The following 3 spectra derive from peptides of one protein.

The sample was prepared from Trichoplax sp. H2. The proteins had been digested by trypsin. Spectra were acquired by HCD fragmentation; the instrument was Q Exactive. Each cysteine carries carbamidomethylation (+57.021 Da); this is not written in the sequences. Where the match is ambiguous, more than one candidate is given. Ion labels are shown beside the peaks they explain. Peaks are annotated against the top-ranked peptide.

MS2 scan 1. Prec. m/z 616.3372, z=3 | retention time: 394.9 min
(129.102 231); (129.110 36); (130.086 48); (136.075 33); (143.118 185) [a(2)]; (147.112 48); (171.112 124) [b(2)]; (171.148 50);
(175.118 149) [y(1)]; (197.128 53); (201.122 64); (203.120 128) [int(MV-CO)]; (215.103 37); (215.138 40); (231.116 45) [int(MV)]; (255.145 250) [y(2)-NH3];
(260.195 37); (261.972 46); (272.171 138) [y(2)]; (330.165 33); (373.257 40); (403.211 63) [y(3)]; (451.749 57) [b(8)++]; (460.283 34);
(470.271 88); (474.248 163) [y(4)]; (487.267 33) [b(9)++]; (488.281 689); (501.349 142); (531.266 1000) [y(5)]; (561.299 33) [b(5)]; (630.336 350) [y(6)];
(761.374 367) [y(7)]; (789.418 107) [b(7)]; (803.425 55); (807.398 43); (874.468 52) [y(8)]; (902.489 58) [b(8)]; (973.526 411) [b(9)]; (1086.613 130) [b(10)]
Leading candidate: VAFKDIDLAIMVGAMPR (0.99)

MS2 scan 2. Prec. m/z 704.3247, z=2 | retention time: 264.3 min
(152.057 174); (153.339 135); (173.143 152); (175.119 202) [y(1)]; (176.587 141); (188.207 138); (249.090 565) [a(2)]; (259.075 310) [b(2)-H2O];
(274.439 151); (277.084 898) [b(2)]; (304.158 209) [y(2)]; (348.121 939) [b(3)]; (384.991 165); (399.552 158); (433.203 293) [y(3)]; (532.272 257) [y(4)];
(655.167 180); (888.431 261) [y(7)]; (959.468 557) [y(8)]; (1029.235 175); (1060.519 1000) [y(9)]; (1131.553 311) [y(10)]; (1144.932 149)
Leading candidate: M[Oxidation]EATANELVEER (0.99)

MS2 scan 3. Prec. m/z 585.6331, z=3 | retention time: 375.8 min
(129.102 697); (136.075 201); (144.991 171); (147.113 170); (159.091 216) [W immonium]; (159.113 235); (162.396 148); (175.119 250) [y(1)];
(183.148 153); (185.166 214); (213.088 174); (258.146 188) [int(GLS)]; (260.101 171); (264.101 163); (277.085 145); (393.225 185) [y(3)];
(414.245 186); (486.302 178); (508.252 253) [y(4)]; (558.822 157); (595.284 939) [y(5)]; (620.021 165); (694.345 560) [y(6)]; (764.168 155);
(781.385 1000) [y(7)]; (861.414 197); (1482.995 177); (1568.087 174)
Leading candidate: KWEFVNGLSVSDFAR (0.99)

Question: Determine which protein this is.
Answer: Malate dehydrogenase (TRIADDRAFT_63987, B3S0L5, Trichoplax adhaerens).

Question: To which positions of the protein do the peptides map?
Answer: VAFKDIDLAIMVGAMPR (143-159), KWEFVNGLSVSDFAR (347-361), MEATANELVEER (364-375).

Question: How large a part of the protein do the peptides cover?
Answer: The protein has 385 residues and they cover 44 of them (11%).